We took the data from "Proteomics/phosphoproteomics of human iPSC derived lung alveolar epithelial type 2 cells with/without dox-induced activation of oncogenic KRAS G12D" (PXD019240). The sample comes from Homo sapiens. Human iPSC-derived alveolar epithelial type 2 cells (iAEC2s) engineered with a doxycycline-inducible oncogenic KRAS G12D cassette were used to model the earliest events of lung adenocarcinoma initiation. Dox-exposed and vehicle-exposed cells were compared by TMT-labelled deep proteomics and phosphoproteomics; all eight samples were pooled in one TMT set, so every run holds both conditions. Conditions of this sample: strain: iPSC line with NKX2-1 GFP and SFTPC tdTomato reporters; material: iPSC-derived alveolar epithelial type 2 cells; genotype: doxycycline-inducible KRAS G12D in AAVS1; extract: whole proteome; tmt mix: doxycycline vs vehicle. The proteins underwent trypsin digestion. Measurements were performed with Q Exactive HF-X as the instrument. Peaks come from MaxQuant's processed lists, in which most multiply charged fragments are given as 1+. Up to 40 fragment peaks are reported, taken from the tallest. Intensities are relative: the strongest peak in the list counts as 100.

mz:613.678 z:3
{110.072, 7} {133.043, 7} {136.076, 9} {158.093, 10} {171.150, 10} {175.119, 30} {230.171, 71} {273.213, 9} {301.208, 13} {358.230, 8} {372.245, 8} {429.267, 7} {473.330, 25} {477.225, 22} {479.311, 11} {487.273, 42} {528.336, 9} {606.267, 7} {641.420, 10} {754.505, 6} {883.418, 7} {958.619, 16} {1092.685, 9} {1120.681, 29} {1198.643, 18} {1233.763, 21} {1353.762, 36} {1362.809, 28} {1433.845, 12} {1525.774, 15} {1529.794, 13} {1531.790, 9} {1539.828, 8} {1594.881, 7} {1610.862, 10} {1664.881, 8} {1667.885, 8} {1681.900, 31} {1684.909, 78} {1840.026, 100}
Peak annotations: 133.043 is immonium C(cam); 136.076 is immonium Y; 158.093 is y1-NH3; 175.119 is y1; 230.171 is intact tag; 273.213 is a1; 301.208 is b1; 372.245 is b2; 477.225 is y4; 479.311 is b5++; 487.273 is b3; 606.267 is y5; 1092.685 is a6; 1120.681 is b6; 1233.763 is b7; 1362.809 is b8; 1433.845 is b9
Candidates:
#1 [+229.1629]-AADLK[+229.1629]YIEAC[+57.0215]AR, high, 99%
Modified residues: a TMT 6/10/11-plex tag on the N-terminus, a TMT 6/10/11-plex tag on K5 and carbamidomethylation on C10 | Organism: Homo sapiens | Measured neutral mass: 1838.012 Da | Stretches of unproven order: L4-K5, C10-A11